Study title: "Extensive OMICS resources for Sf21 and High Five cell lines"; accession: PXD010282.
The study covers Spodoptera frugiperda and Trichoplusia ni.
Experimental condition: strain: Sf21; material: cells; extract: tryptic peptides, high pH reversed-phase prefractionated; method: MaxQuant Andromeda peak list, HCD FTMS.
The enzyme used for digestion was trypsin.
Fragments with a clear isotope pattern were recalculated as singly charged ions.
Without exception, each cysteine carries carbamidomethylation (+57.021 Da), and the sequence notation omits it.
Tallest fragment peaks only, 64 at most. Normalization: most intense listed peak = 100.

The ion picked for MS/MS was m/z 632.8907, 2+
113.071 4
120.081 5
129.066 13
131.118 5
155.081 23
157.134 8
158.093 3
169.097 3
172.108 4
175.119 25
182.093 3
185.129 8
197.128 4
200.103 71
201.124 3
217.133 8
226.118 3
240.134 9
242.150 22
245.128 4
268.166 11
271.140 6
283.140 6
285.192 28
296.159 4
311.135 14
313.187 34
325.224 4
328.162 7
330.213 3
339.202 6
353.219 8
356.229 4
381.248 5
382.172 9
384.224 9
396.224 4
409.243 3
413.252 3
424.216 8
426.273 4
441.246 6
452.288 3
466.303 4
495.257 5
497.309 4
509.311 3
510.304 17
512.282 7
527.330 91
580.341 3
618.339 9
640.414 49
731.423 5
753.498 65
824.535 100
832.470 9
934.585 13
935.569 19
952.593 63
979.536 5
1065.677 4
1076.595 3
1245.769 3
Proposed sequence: AGALQALLPAALR - weak, 50% / AGAIQALLPAALR - weak, 50%
The I/L forms fit the peaks equally well.
Peak identities (best match): 129.07 (b2), 157.13 (internal AL-CO), 158.09 (y1-NH3), 169.10 (internal PA), 172.11 (a3), 175.12 (y1), 182.09 (b3-H2O), 185.13 (internal AL), 200.10 (b3), 240.13 (internal PAA), 242.15 (internal LQ), 285.19 (a4), 313.19 (b4), 353.22 (internal LPAA), 384.22 (internal ALQA), 413.25 (y4-NH3), 424.22 (b5-NH3), 426.27 (internal LQAL), 441.25 (b5), 495.26 (b6-NH3), 510.30 (y5-NH3), 512.28 (b6), 527.33 (y5), 640.41 (y6), 753.50 (y7), 824.54 (y8), 935.57 (y9-NH3), 952.59 (y9), 1065.68 (y10)